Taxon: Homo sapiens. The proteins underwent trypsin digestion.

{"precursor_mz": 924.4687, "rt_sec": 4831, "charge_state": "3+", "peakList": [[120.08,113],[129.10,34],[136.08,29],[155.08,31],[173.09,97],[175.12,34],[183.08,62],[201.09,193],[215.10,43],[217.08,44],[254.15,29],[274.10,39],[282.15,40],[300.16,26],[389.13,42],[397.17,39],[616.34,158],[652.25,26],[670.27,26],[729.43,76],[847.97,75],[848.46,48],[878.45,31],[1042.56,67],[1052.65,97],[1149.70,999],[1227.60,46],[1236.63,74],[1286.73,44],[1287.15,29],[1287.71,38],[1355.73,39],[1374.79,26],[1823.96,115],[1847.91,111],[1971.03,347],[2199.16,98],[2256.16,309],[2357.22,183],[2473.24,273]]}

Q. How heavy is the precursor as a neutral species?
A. With 1.00728 as the proton mass, (m/z − 1.00728) × 3 = 2770.384 Da.

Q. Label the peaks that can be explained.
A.
175.12: y(1) +R
616.34: y(6)
729.43: y(7) +L
1052.65: y(10) +PLI
1149.70: y(11) +P
847.97: y(16)^2
1823.96: y(17) +E
1971.03: y(18) +F
1042.56: y(19)^2 +I
2199.16: y(20) +D
2256.16: y(21) +G
2357.22: y(22) +T
1236.63: y(23)^2 +D
201.09: b(2) +EA
300.16: b(3) +V
183.08: b(2)-H2O
282.15: b(3)-H2O
397.17: b(4)-H2O
670.27: b(7)-H2O
173.09: a(2)
215.10: VD internal
217.08: DT internal
274.10: DTG internal
389.13: DTGD internal
120.08: immonium F

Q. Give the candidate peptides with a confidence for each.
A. EAVDTGDIFESFSSHPPLILPLGSSR
Reliability: 99%
Other contenders: none

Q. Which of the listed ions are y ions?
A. y1, y6, y7, y10, y11, y16, y17, y18, y19, y20, y21, y22 and y23.

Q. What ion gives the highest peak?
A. m/z 1149.70 is y(11): the last 11 residues (PPLILPLGSSR), charge 1+.